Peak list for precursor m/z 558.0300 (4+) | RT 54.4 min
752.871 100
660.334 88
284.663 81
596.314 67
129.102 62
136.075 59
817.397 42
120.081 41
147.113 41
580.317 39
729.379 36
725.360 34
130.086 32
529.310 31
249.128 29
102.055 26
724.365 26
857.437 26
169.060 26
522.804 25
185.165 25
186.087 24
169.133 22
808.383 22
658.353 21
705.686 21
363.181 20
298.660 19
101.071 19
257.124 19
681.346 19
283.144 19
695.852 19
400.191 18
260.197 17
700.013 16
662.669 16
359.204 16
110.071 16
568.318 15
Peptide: GGERPVEGGAC(+57.02)N(+0.98)GRSELELLK (prob. 99%)
Modified residues: carbamidomethylation on C11 and deamidation on N12; Theoretical neutral mass: 2228.0855 Da; Intensity explained: 62%; Cleavages seen: 13 of 20; Protein match: Xaa-Arg dipeptidase (PM20D2, Q8IYS1); Precursor neutral mass: 2228.091 Da
Annotation:
147.113,y1 +K
260.197,y2 +L
522.804,y9^2
580.317,y10^2 +N(+0.98)
660.334,y11^2 +C(+57.02)
695.852,y12^2 +A
724.365,y13^2 +G
752.871,y14^2 +G
817.397,y15^2 +E
662.669,y18^3 +RPV
705.686,y19^3 +E
400.191,b4
249.128,b5^2 +P
596.314,b6 +V
298.660,b6^2
725.360,b7 +E
363.181,b7^2
129.102,y1-H2O
130.086,y1-NH3
808.383,y15-H2O^2
568.318,a6
186.087,internal GGA
102.055,E immonium

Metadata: The sample comes from Homo sapiens. Conditions of this sample: clinical group: acute myeloid leukemia; method: Q Exactive LC-MS/MS. Ions fragmented via HCD.